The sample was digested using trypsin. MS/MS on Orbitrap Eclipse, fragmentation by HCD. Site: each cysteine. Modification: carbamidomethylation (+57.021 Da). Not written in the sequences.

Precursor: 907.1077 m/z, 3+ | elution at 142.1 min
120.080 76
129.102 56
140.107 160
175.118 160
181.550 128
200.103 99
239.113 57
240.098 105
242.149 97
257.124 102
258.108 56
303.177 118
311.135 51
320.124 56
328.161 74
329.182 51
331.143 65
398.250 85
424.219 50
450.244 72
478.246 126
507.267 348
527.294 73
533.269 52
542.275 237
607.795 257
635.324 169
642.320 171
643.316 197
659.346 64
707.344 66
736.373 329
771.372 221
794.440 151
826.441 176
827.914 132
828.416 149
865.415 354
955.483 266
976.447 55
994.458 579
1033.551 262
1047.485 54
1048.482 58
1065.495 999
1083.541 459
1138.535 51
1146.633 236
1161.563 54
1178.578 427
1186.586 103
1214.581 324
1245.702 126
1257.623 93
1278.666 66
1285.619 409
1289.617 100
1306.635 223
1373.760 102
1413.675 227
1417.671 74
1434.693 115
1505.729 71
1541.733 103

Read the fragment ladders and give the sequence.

Precursor: m/z 907.1077; charge: 3+; neutral mass: 2718.301 Da.

Take water plus a proton (19.018) as the start and read the y series from the C-terminus:
y1 175.118: +156.100 = R
y2 303.177: +128.059 = Q
y3 450.244: +147.067 = F
y4 507.267: +57.023 = G
y5 635.324: +128.057 = Q
y6 736.373: +101.049 = T
y7 865.415: +129.042 = E
y8 994.458: +129.043 = E
y9 1065.495: +71.037 = A
y10 1178.578: +113.083 = L/I
y11 1306.635: +128.057 = Q
y12 1434.693: +128.058 = Q
y13 1505.729: +71.036 = A
The gap from the last y ion to the whole peptide (MH+) is 1213.58, which corresponds to an unread stretch

From a start of one proton (1.007), the b ions read from the N-terminal end:
b? 398.250: +397.243 = an unread stretch
b? 527.294: +129.044 = E
b? 642.320: +115.026 = D
b? 826.441: +184.121 = a gap (could be A + L/I, in either order)
b? 955.483: +129.042 = E
b? 1083.541: +128.058 = Q
b? 1214.581: +131.040 = M
b? 1285.619: +71.038 = A
b? 1413.675: +128.056 = Q
b? 1541.733: +128.058 = Q

Together the steps give <397.243>ED<184.121>EQMAQQLAEETQGFQR, with each open stretch written as its mass. Any L could be I.

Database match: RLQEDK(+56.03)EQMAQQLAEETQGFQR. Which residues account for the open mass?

- RLQ: calculated 397.244, observed 397.243
- K(+56.03): calculated 184.121, observed 184.121
The peptide's calculated mass is 2718.303 Da.

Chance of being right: 0.90
Annotation: 1065.495 -> y9, 994.458 -> y8, 1083.541 -> b8, 1178.578 -> y10, 1285.619 -> b10, 865.415 -> y7, 507.267 -> y4, 736.373 -> y6, 1214.581 -> b9, 955.483 -> b7, 607.795 -> b9 2+, 542.275 -> b8 2+, 1413.675 -> b11, 1306.635 -> y11, 771.372 -> b12 2+, 643.316 -> b10 2+, 826.441 -> b6, 642.320 -> b5, 635.324 -> y5, 175.118 -> y1, 828.416 -> b13 2+ isotope, 827.914 -> b13 2+, 478.246 -> b7 2+, 303.177 -> y2, 1434.693 -> y12, 240.098 -> internal QE-H2O, 1541.733 -> b12, 1186.586 -> a9, 257.124 -> internal QQ, 1289.617 -> y11-NH3, 200.103 -> internal AQ, 242.149 -> internal LQ, 1257.623 -> a10, 398.250 -> b3, 120.080 -> imm. F, 328.161 -> internal AQQ, 1417.671 -> y12-NH3, 527.294 -> b4, 450.244 -> y3, 1505.729 -> y13, 707.344 -> b11 2+, 331.143 -> internal QMA, 1048.482 -> y9-H2O isotope, 258.108 -> internal QE, 976.447 -> y8-H2O, 1047.485 -> y9-H2O, 533.269 -> b8-H2O 2+